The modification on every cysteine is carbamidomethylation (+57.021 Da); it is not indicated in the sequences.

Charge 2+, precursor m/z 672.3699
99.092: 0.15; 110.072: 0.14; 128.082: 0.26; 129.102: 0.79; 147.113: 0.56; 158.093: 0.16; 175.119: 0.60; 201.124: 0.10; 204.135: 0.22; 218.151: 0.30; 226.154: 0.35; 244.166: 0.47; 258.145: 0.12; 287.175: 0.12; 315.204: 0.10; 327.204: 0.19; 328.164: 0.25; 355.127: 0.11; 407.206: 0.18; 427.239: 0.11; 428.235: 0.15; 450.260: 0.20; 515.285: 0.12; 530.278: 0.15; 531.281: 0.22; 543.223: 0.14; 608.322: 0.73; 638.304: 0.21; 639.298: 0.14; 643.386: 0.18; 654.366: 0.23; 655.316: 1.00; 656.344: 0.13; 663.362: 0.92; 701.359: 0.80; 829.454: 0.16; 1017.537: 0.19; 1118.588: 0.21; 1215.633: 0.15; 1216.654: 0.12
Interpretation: KPTSTKPSSSAPR
Confidence in the match: 0.99
Alternatives: -
Mods: none
Molecular formula: C56H98N18O20
Intensity explained: 42%
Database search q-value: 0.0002
Source protein: Microtubule-associated protein 4 (Map4, P27546)
Protein positions: 880-892
Measured neutral mass: 1342.725 Da
Matched peaks:
ion	m/z
y(1)-NH3	158.093
y(1)	175.119
b(2)	226.154
b(3)	327.204
b(5)	515.285
y(12)++	608.322
b(6)	643.386
prec-H2O++	663.362
y(7)	701.359
y(8)	829.454
y(10)	1017.537
y(11)	1118.588
y(12)	1215.633

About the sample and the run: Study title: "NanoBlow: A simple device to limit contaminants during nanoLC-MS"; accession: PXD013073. Species sampled: Mus musculus. Sample conditions: material: brain tryptic digest; dose: 500 ng peptide injected. Enzymatic digestion was performed using trypsin. The instrument was Q Exactive, and the fragmentation method was HCD.